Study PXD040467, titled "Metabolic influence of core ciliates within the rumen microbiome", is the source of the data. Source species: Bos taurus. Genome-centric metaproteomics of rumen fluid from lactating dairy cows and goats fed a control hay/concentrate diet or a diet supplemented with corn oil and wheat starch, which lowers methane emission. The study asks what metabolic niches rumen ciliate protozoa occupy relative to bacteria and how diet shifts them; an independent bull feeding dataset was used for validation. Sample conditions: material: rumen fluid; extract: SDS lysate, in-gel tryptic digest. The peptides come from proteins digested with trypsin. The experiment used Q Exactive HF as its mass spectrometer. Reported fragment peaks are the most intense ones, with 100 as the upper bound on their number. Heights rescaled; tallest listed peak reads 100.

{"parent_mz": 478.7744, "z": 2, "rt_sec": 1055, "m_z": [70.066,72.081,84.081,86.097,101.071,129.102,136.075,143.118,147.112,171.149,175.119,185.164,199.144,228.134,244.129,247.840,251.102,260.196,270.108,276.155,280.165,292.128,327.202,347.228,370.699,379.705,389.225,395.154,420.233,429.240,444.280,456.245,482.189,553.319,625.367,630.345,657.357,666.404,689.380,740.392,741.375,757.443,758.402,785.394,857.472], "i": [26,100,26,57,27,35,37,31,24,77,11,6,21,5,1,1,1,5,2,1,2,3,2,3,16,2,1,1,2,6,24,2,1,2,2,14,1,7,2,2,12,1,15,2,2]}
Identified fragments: 147.112 y1 +K | 260.196 y2 +L | 347.228 y3 +S | 444.280 y4 +P | 630.345 y6 +GE | 758.402 y7 +Q | 379.705 y7^2 | 857.472 y8 +V | 429.240 y8^2 | 199.144 b2 +VV | 327.202 b3 +Q | 129.102 y1-H2O | 740.392 y7-H2O | 741.375 y7-NH3 | 370.699 y7-H2O^2 | 420.233 y8-H2O^2 | 171.149 a2 | 228.134 internal-VQ | 70.066 immonium P | 72.081 immonium V | 84.081 immonium K-NH3 | 86.097 immonium L/I | 101.071 immonium Q
Potential peptides:
#1 VVQGEPSLK [very high]
PTMs: none | Molecular formula: C42H73N11O14 | Monoisotopic mass: 955.5338 Da | Intensity explained: 81% | Cleavages seen: 7 of 8 | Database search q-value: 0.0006 | Source protein: Polymeric immunoglobulin receptor (PIGR, P81265) | Residues: 456-464